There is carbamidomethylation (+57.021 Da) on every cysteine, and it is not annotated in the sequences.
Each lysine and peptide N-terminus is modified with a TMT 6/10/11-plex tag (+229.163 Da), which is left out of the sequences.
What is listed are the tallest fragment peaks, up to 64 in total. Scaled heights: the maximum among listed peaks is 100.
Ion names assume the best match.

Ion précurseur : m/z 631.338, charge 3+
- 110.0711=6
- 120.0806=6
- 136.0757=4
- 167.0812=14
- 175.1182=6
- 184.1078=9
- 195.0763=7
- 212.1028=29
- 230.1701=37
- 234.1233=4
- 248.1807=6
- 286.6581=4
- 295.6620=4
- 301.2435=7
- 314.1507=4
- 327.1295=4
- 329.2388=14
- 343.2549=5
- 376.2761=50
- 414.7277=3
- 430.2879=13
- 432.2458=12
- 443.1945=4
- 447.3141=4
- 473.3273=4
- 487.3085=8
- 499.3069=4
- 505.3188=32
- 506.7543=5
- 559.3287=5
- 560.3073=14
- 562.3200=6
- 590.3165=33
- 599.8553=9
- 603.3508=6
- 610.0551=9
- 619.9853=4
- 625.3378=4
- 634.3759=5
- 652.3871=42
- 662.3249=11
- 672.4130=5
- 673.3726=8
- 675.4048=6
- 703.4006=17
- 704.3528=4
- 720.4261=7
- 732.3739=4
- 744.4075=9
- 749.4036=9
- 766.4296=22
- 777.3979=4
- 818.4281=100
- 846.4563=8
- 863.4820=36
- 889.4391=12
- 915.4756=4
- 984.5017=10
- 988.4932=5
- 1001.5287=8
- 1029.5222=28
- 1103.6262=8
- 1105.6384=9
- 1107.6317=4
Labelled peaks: 818.4281 = b5; 376.2761 = y1; 652.3871 = y3; 230.1701 = cleaved tag; 863.4820 = y5; 590.3165 = b3; 505.3188 = y2; 212.1028 = int PN; 1029.5222 = b7; 766.4296 = y4; 703.4006 = b4; 329.2388 = b1; 430.2879 = b2; 432.2458 = y5++; 184.1078 = int PN-CO; 749.4036 = y4-NH3; 487.3085 = y2-H2O; 846.4563 = y5-NH3; 1001.5287 = a7; 301.2435 = a1; 120.0806 = imm(F); 562.3200 = a3; 675.4048 = a4; 634.3759 = y3-H2O; 915.4756 = b6; 327.1295 = int DPN; 625.3378 = precursor-H2O+++
First choice: VTCIDPNPNFEK
Estimated probability: 99%
Explained intensity: 70% | Backbone bonds with an ion: 11 of 11 | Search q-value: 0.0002 | Protein: Methyltransferase type 11 domain-containing protein (METTL7A, A0ABI8ADC6) | Protein positions: 94-105 | Species: Felis catus | Residues whose order the peaks leave open: none

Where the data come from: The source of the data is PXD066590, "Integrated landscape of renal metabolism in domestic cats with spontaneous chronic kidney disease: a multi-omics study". The origin of the sample is Felis catus. Recorded for this sample: material: kidney medulla. Enzymatic digestion was performed using trypsin. Which instrument? Orbitrap Fusion Lumos.